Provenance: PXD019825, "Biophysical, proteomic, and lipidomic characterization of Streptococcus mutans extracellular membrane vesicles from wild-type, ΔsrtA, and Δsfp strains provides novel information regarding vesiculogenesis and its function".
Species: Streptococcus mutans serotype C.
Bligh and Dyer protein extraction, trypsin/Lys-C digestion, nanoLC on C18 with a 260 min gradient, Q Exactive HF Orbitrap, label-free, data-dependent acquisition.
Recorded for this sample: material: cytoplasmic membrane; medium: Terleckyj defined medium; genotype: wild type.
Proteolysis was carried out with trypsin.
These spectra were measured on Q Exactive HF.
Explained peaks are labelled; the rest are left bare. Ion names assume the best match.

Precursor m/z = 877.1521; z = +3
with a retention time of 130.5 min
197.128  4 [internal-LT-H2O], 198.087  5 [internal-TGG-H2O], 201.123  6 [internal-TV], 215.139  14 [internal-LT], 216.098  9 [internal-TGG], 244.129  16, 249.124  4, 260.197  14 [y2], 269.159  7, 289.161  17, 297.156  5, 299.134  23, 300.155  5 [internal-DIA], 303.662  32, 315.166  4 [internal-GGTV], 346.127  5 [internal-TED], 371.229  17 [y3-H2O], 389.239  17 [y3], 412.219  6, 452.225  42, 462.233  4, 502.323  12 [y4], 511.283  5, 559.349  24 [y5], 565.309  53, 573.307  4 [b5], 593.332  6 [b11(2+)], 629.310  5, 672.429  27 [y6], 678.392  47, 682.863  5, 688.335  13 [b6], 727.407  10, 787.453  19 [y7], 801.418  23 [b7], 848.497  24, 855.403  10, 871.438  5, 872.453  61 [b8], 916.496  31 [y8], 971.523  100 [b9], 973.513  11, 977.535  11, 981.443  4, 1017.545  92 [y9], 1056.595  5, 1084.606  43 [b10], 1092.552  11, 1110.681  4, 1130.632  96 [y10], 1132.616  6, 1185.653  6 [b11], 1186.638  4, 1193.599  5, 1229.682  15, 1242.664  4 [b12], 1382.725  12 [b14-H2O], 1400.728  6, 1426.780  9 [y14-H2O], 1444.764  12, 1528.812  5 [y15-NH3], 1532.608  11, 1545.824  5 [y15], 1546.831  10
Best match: KAMLEDIAVLTGGTVITEDLGLELK - high
Mods: none
Calculated monoisotopic mass: 2628.4296 Da
Error: +1.9 ppm
Intensity explained: 61%
Bond coverage: 17 of 24
From protein: Chaperonin GroEL (groEL, Q8CWW6)
Location: 284-308
Neutral mass: 2628.434 Da
Order not fixed by the main ion series: K1-E5, G13-V15, L24-K25